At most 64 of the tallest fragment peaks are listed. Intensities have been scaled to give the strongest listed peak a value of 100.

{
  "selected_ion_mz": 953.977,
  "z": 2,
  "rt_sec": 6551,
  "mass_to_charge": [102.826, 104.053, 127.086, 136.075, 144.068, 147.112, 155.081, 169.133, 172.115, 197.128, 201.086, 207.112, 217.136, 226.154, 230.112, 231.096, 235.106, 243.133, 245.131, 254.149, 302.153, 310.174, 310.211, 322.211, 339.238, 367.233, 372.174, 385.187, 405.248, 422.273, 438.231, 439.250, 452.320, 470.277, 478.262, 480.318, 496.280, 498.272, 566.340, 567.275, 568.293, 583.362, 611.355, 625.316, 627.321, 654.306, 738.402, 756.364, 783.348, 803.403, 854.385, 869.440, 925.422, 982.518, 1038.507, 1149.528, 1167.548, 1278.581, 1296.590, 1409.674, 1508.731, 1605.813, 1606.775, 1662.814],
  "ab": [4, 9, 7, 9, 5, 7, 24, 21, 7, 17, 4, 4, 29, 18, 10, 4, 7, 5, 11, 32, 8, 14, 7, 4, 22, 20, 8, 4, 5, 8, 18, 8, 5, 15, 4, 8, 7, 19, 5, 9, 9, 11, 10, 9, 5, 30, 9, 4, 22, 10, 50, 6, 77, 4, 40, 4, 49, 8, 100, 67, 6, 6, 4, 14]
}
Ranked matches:
1. MLGPVIEEIAAESEGAYK (0.99)
Bonds covered: 15 of 17; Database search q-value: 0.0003; Organism: Blautia producta; Order not fixed by the main ion series: M1-L2, G15-A16
Peak annotations: 104.053 is M immonium | 127.086 is int GP-CO | 136.075 is Y immonium | 147.112 is y1 | 155.081 is int GP | 169.133 is int PV-CO | 197.128 is int PV | 201.086 is int AE | 207.112 is int AY-CO | 217.136 is a2 | 235.106 is int AY | 243.133 is int IE | 245.131 is b2 | 254.149 is int GPV | 302.153 is b3 | 310.174 is y2 | 310.211 is int PVI | 367.233 is int LGPV | 372.174 is int IEE | 438.231 is y4 | 439.250 is int PVIE | 470.277 is a5 | 498.272 is b5 | 567.275 is y5 | 568.293 is int PVIEE | 583.362 is a6 | 611.355 is b6 | 654.306 is y6 | 783.348 is y7 | 803.403 is y15^2+ | 854.385 is y8 | 869.440 is b8 | 925.422 is y9 | 982.518 is b9 | 1038.507 is y10 | 1149.528 is y11-H2O | 1167.548 is y11 | 1278.581 is y12-H2O | 1296.590 is y12 | 1409.674 is y13 | 1508.731 is y14 | 1662.814 is y16

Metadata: Species: Blautia producta ATCC 27340 = DSM 2950. Cells were lysed by freeze-thaw in guanidine buffer. Large proteins were depleted by ACN precipitation with NaCl/TFA (acidic) or TEAB (basic). Samples were trypsin-digested for bottom-up C18 nanoLC-MS/MS (Q Exactive Plus, DDA HCD) or run intact by top-down C4 LC-FAIMS-MS/MS (Orbitrap Fusion Lumos). Recorded for this sample: strain: DSM 2950; genome: CP039126; material: cells; time: exponential phase; medium: YCFA; extract: low-molecular-weight fraction, basic depletion (ACN/TEAB). The proteins underwent trypsin digestion. Precursors were fragmented using HCD.